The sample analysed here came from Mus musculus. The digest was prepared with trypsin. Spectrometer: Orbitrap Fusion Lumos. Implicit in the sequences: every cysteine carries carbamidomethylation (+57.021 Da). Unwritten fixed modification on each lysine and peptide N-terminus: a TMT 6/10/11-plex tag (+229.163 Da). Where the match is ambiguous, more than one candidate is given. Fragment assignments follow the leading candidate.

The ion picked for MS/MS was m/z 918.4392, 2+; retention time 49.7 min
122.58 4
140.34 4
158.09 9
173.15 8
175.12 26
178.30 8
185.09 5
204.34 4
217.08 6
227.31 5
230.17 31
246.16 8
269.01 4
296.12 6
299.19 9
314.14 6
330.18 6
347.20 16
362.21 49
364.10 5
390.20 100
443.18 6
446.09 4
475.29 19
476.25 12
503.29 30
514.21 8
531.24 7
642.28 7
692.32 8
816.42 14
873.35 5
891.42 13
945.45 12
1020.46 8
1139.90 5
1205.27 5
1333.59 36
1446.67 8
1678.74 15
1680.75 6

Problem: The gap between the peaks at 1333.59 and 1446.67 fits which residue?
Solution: A difference of 113.08 is observed; it matches leucine or isoleucine (L/I), residue mass 113.08.

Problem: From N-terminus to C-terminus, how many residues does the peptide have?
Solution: The peptide is 14 residues long.

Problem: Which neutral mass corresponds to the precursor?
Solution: 1834.864 Da, where the mass equals 2 times (m/z − 1.00728).

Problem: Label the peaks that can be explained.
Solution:
175.12  y1
246.16  y2
347.20  y3
476.25  y4
692.32  y6
891.42  y8
1020.46  y9
1333.59  y12
1446.67  y13
390.20  b1
503.29  b2
816.42  b5
945.45  b6
158.09  y1-NH3
330.18  y3-NH3
362.21  a1
475.29  a2
185.09  internal PS
217.08  internal SE
296.12  internal PSE-H2O
314.14  internal PSE
443.18  internal PSEE
514.21  internal PSEEA
642.28  internal PSEEAQ
230.17  intact tag

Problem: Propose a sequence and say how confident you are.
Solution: CLPSEEAQSEETAR
Confidence: 99%

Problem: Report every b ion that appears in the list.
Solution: b1, b2, b5 and b6.

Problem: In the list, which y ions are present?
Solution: y1, y2, y3, y4, y6, y8, y9, y12 and y13.

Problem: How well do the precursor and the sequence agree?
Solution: The error is +3.7 ppm relative to the theoretical m/z of 918.4358.

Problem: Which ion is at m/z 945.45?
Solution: The peak at m/z 945.45 is assigned to b6, which represents the first 6 residues (CLPSEE), charge 1+.